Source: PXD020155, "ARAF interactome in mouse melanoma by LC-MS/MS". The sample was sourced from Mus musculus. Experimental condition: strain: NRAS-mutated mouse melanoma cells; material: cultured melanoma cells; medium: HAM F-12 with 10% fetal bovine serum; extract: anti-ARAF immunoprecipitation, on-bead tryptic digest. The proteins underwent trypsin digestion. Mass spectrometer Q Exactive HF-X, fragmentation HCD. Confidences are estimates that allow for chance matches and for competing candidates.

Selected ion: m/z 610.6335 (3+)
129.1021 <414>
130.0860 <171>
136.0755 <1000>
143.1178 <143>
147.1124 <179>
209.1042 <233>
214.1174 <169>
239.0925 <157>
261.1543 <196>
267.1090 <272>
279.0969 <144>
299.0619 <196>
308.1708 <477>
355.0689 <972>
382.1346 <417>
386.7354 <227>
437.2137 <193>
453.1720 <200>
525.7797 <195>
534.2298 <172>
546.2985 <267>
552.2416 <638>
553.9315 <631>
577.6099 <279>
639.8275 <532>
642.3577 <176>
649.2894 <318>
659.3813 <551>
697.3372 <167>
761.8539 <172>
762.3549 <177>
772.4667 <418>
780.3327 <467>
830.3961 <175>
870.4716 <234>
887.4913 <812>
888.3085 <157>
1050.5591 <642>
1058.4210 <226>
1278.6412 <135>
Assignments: y1-H2O 129.1021 | y1-NH3 130.0860 | immonium Y 136.0755 | a2 143.1178 | y1 147.1124 | internal AH 209.1042 | y2 261.1543 | internal HE 267.1090 | internal YD 279.0969 | b3 308.1708 | internal HED 382.1346 | y6 2+ 386.7354 | b4 437.2137 | internal AHED 453.1720 | y8 2+ 525.7797 | b5-H2O 534.2298 | y4 546.2985 | b5 552.2416 | y13 3+ 553.9315 | y14 3+ 577.6099 | y10 2+ 639.8275 | y5-NH3 642.3577 | b6 649.2894 | y5 659.3813 | y11 2+ 697.3372 | y12 2+ 761.8539 | y12 2+ isotope 762.3549 | y6 772.4667 | b7 780.3327 | y13 2+ 830.3961 | y7-NH3 870.4716 | y7 887.4913 | y8 1050.5591 | b9 1058.4210 | y10 1278.6412
Rank 1: VAHEDPMYDIIRENK [almost certain]
PTMs: none; Chemical formula: C79H124N22O26S; Mass error: +0.5 ppm; Intensity explained: 88%; Bonds covered: 13 of 14; Species: Mus musculus; Observed mass: 1828.879 Da; Order not fixed by the main ion series: R12-E13